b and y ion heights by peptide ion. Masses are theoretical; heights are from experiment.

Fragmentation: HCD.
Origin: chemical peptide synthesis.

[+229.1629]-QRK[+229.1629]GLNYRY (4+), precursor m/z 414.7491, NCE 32
182.081,306 "y1"
257.669,122 "b2++"
338.182,204 "y2"
358.229,367 "b1"
385.917,367 "b6+++"
440.271,224 "b7+++"
514.330,82 "b2"
521.350,82 "b5++"
571.830,285 "y7++"
615.289,999 "y4"
728.373,102 "y5"
785.394,367 "y6"

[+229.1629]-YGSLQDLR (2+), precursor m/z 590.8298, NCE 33
175.119,110 "y1"
288.203,999 "y2"
393.234,40 "b1"
450.255,20 "b2"
537.287,40 "b3"
650.371,40 "b4"
778.430,20 "b5"
788.426,20 "y7"
893.457,300 "b6"
1006.541,10 "b7"

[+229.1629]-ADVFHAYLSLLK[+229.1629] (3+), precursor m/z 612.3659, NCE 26
376.276,410 "y1"
400.219,509 "b5++"
416.234,40 "b2"
435.737,889 "b6++"
489.360,639 "y2"
515.303,20 "b3"
517.269,999 "b7++"
573.811,809 "b8++"
587.363,40 "y8++"
602.444,290 "y3"
617.327,410 "b9++"
662.371,170 "b4"
673.869,160 "b10++"
689.476,789 "y4"
710.432,30 "y10++"
730.411,200 "b11++"
799.430,70 "b5"
802.560,350 "y5"
870.467,30 "b6"
965.623,260 "y6"
1036.660,100 "y7"

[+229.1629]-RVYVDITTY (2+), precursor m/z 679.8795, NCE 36
182.081,110 "y1"
283.129,100 "y2"
374.239,20 "b4++"
386.271,30 "b1"
431.753,999 "b5++"
485.340,20 "b2"
488.295,90 "b6++"
538.819,80 "b7++"
589.343,40 "b8++"
648.403,20 "b3"
747.471,30 "b4"
862.498,460 "b5"
975.582,70 "b6"
1076.630,50 "b7"

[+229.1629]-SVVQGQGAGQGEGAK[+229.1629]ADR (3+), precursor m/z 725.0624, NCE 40
175.119,959 "y1"
290.146,70 "y2"
317.202,649 "b1"
359.724,40 "y4++"
361.183,110 "y3"
395.243,40 "y5++"
416.271,939 "b2"
423.753,360 "y6++"
488.275,30 "y7++"
515.339,999 "b3"
516.785,100 "y8++"
580.815,50 "y9++"
609.325,140 "y10++"
643.398,629 "b4"
644.844,90 "y11++"
673.355,220 "y12++"
700.419,330 "b5"
718.441,80 "y4"
737.384,50 "y13++"
765.895,220 "y14++"
789.478,30 "y5"
828.478,270 "b6"
829.924,160 "y15++"
846.500,250 "y6"
879.458,190 "y16++"
885.499,250 "b7"
907.002,30 "b15++"
928.992,80 "y17++"
942.521,20 "b16++"
956.536,160 "b8"
975.542,70 "y7"
1000.034,330 "b17++"
1013.558,120 "b9"
1032.564,300 "y8"
1141.616,60 "b10"
1160.622,60 "y9"
1198.638,30 "b11"
1217.644,260 "y10"
1288.681,80 "y11"
1327.680,70 "b12"
1345.702,210 "y12"
1384.702,20 "b13"
1455.739,20 "b14"
1473.761,40 "y13"
1530.782,150 "y14"
1658.841,40 "y15"
1757.909,10 "y16"

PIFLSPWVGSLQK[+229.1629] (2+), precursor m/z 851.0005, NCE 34
211.144,589 "b2"
358.213,809 "b3"
376.276,260 "y1"
471.297,200 "b4"
504.334,230 "y2"
523.813,20 "y7++"
558.329,290 "b5"
572.340,240 "y8++"
615.856,50 "y9++"
617.418,130 "y3"
655.381,30 "b6"
704.450,140 "y4"
761.472,829 "y5"
841.461,40 "b7"
860.540,290 "y6"
940.529,30 "b8"
1046.620,120 "y7"
1143.672,999 "y8"
1230.704,310 "y9"
1343.788,70 "y10"
1490.857,30 "y11"

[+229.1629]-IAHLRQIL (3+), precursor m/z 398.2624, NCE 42
132.102,130 "y1"
245.186,10 "y2"
276.179,270 "b3++"
332.721,40 "b4++"
343.254,859 "b1"
410.771,370 "b5++"
414.291,999 "b2"
474.801,50 "b6++"
529.346,110 "y4"
551.350,260 "b3"
642.430,70 "y5"
664.434,50 "b4"

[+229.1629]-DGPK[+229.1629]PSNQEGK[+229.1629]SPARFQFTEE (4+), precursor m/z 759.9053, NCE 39
148.060,180 "y1"
277.103,40 "y2"
345.197,999 "b1"
378.151,30 "y3"
402.219,230 "b2"
428.768,599 "b4++"
477.295,20 "b5++"
499.271,50 "b3"
520.811,70 "b6++"
577.832,180 "b7++"
609.351,90 "b11+++"
638.361,120 "b12+++"
641.861,100 "b8++"
694.391,70 "b14+++"
706.383,110 "b9++"
734.893,30 "b10++"
746.425,20 "b15+++"
795.448,40 "b16+++"
813.428,90 "y12++"
838.134,20 "b17+++"
856.529,40 "b4"
898.141,130 "y20+++"
999.000,20 "y15++"
1091.042,100 "y17++"
1124.537,110 "y9"
1211.569,70 "y10"
1411.758,20 "b9"

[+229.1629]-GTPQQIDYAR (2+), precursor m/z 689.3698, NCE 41
175.119,619 "y1"
246.156,90 "y2"
287.192,250 "b1"
388.239,539 "b2"
409.219,999 "y3"
524.246,90 "y4"
613.351,340 "b4"
637.330,50 "y5"
741.409,280 "b5"
765.389,70 "y6"
854.493,40 "b6"
893.448,30 "y7"
969.520,270 "b7"
990.500,280 "y8"
1091.548,30 "y9"
1132.584,20 "b8"